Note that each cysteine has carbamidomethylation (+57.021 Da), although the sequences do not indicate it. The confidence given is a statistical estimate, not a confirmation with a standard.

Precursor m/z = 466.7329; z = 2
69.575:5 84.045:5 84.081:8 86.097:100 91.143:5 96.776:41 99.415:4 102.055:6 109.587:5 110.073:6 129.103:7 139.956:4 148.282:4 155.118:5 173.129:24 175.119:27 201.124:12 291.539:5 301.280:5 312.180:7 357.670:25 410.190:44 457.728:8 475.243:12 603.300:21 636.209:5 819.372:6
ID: LSEQYHR (0.99)
Modified residues: none; Molecular formula: C40H61N13O13; Mass error: +0.1 ppm; Intensity explained: 74%; From protein: Uroporphyrinogen decarboxylase (hemE, Q8X6X5); Position in protein: 348-354; Observed mass: 931.451 Da
Fragment assignments:
69.575 5 ?
84.045 5 imm. E-H2O
84.081 8 ?
86.097 100 imm. L/I
91.143 5 ?
96.776 41 ?
99.415 4 ?
102.055 6 imm. E
109.587 5 ?
110.073 6 imm. H
129.103 7 ?
139.956 4 ?
148.282 4 ?
155.118 5 ?
173.129 24 a2+
175.119 27 y1+
201.124 12 b2+
291.539 5 ?
301.280 5 ?
312.180 7 y2+
357.670 25 y5-H2O++
410.190 44 y6++
457.728 8 precursor-H2O++
475.243 12 y3+
603.300 21 y4+
636.209 5 ?
819.372 6 y6+

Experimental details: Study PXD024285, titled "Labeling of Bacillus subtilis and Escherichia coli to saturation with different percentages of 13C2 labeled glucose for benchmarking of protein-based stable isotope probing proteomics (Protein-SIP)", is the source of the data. The study covers Escherichia coli and Bacillus subtilis subsp. subtilis 6051-HGW. Sample conditions: strain: K12; material: cells; medium: M9 minimal medium with glucose; treatment: glucose-2-13C labeling; dose: 0% 13C2 glucose (natural abundance). The protein sample was treated with trypsin for digestion. Instrument = Q Exactive Plus; fragmentation = HCD.